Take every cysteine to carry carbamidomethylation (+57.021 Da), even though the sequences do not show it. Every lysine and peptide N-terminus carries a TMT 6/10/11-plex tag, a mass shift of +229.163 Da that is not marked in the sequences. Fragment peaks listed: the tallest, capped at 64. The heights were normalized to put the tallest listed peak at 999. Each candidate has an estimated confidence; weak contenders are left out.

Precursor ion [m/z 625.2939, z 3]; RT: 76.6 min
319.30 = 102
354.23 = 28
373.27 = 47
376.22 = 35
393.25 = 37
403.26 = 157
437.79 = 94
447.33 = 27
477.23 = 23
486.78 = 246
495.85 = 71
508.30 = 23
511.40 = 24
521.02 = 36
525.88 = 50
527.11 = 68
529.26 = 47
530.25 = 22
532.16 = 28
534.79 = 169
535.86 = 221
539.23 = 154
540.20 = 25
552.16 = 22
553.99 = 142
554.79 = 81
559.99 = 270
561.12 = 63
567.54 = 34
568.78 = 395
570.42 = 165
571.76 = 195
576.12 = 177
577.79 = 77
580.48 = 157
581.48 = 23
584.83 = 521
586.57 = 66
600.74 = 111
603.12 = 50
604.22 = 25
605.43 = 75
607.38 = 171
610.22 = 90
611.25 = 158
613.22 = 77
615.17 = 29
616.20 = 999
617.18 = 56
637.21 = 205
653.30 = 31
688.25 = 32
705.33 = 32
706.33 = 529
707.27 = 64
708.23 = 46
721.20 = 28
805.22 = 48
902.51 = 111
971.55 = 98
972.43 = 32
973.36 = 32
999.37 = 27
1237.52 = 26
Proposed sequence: IDFTPVS(ph)PAPS(ph)PTR
Posterior probability: 95%
Molecular formula: C75[13C]4H127N18[15N]O29P2
Error: -1.5 ppm
Backbone bonds with an ion: 6 of 13
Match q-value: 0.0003
Protein match: PABIR family member 2 (PABIR2, Q7Z309)
Position in protein: 109-122
Species: Homo sapiens
Stretches of unproven order: I1-F3, P5-V6, P8-A9, P10-S11, P12-R14
Assignments: 706.33 (b4), 584.83 (y10^2), 486.78 (y8^2), 637.21 (y5), 534.79 (b8-H3PO4^2), 570.42 (b9-H3PO4^2), 403.26 (y7^2), 539.23 (y5-H3PO4), 902.51 (b6), 319.30 (y5^2), 971.55 (b7-H3PO4), 437.79 (y8-H3PO4^2), 610.22 (y6-H3PO4 or b9-H2O^2), 605.43 (b3), 805.22 (y7), 373.27 (y3), 973.36 (y9-H3PO4), 688.25 (b4-H2O), 1237.52 (b9)

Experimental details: Species sampled: Homo sapiens. Recorded for this sample: strain: HEK293T; material: cells; extract: phosphopeptide enrichment (Fe-NTA); fraction: 4. Digestion protease: trypsin. The instrument in this experiment was Orbitrap Fusion Lumos; ions were fragmented by CID. Fragments were measured at unit resolution, so match them within 0.5 m/z.